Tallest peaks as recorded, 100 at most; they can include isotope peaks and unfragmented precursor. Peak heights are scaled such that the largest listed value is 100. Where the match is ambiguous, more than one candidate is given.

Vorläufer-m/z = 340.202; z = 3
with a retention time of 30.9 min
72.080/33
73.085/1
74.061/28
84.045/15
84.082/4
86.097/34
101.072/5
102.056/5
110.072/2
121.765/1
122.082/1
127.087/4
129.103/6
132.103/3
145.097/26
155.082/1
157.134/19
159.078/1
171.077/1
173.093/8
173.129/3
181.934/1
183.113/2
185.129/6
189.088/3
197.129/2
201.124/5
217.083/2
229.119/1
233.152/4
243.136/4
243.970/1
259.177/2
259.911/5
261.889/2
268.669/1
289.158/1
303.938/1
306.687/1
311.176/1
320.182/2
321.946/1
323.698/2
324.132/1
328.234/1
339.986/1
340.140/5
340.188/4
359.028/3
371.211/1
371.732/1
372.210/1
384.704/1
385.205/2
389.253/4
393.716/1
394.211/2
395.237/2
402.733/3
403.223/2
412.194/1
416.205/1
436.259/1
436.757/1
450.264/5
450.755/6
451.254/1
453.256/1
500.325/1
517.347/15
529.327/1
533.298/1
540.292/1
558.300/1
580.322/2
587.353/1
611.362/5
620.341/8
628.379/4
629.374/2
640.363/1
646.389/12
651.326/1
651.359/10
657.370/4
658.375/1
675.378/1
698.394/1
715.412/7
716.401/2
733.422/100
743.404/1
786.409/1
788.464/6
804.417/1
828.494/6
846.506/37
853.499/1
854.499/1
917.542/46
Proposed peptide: TALSEKRTL [0.99]
Elemental formula: C43H79N13O15
Calculated mass: 1017.5819 Da
Bond coverage: 8 of 8
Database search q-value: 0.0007
Protein: Prelamin-A/C (LMNA, P02545)
Protein positions: 150-158
Observed mass: 1017.584 Da
Order not shown by the fragments: none
Ion assignments: 74.061 a_1, 84.045 imm E-H2O, 84.082 imm K-NH3, 86.097 imm L/I, 102.056 imm E, 132.103 y_1, 145.097 a_2, 155.082 b_2-H2O, 157.134 AL-CO internal, 173.093 b_2, 173.129 LS-CO internal, 183.113 LS-H2O internal, 185.129 AL internal, 189.088 SE-CO internal, 201.124 LS internal, 217.083 SE internal, 233.152 y_2, 259.177 y_4++, 323.698 y_5++, 389.253 y_3, 500.325 y_4-NH3, 517.347 y_4, 628.379 y_5-H2O, 646.389 y_5, 715.412 y_6-H2O, 716.401 y_6-NH3, 733.422 y_6, 828.494 y_7-H2O, 846.506 y_7, 917.542 y_8

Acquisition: The biological source of the sample is Homo sapiens. Sample details: extract: MHC class I immunoprecipitated peptides. Data were acquired on peptides that had not been treated with a protease. The data come from orbitrap.